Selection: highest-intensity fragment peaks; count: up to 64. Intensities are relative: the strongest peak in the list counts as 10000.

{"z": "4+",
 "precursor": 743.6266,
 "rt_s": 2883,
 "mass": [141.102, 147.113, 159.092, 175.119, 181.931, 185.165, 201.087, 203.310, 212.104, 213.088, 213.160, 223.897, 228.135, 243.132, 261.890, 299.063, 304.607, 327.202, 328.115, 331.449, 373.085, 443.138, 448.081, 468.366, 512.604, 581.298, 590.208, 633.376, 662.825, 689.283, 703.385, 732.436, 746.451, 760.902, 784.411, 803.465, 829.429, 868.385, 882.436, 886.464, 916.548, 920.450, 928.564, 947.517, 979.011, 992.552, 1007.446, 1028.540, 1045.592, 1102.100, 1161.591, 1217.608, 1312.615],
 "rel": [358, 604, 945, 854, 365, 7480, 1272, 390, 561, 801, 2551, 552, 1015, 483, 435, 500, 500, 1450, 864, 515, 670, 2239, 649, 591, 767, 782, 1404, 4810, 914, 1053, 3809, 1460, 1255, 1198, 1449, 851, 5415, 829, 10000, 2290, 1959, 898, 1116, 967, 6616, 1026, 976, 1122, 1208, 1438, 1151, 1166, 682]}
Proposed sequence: VINPDDDFVWIHDYHLM[Oxidation]VLPTFLR
P(correct): 99%
Chemical formula: C140H203N33O37S | Calculated monoisotopic mass: 2970.4738 Da | Matched intensity: 67% | Bond coverage: 11 of 23 | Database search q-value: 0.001 | Species: Arabidopsis thaliana | Measured neutral mass: 2970.477 Da | Stretches of unproven order: V1-I2, P4-F8, W10-I11, Y14-L16, M17-V18, P20-L23
Fragment annotation: 882.436: y21^3, 185.165: a2, 979.011: y15^2, 829.429: y13^2, 633.376: y5, 703.385: y11^2, 213.160: b2, 443.138: internal PDDD, 327.202: b3, 590.208: internal PDDDF, 746.451: y6, 760.902: y12^2, 1028.540: y16^2, 928.564: y8-64, 992.552: y8, 228.135: internal IN, 159.092: imm. W, 920.450: y22^3, 328.115: internal PDD, 175.119: y1, 213.088: internal PD, 212.104: internal NP

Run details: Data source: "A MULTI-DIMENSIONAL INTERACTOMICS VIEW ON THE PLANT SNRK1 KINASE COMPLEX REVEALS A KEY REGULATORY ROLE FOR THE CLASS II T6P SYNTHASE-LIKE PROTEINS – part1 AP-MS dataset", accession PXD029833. The material is from Arabidopsis thaliana. The proteins underwent trypsin digestion.